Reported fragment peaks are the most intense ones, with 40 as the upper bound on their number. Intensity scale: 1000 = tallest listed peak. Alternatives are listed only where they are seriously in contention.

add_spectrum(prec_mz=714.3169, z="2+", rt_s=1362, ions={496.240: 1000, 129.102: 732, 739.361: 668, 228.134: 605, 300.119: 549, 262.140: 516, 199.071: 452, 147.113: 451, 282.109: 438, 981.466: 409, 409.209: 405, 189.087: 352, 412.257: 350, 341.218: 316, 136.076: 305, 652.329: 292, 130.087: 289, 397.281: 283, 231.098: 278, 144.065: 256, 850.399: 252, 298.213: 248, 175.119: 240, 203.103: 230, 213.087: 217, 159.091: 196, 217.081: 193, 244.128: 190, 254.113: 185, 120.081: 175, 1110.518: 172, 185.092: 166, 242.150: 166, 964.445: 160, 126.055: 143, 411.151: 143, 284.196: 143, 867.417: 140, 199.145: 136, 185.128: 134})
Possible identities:
* DTTENQSGVSFDK | 99%
Calculated monoisotopic mass: 1426.6212 Da | Bonds covered: 10 of 12 | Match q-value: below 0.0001 | Residues the ladder does not order: D1-T2, G8-V9
Peak assignments:
  147.113 y1 +K
  262.140 y2 +D
  409.209 y3 +F
  496.240 y4 +S
  652.329 y6 +GV
  739.361 y7 +S
  867.417 y8 +Q
  981.466 y9 +N
  1110.518 y10 +E
  217.081 b2 +DT
  129.102 y1-18
  130.087 y1-17
  244.128 y2-18
  850.399 y8-17
  964.445 y9-17
  199.071 b2-18
  300.119 b3-18
  189.087 a2
  185.092 internal-TT-18
  203.103 internal-TT
  213.087 internal-TE-18
  231.098 internal-TE
  120.081 imm. F

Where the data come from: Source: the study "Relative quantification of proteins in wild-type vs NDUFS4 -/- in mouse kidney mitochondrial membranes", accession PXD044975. In terms of species, the sample is from Mus musculus. Recorded for this sample: material: kidney mitochondrial membranes; genotype: wild type; health: healthy; time: age 4-5 weeks. Proteolytic enzyme: trypsin. Instrument and fragmentation method: Q Exactive HF, HCD.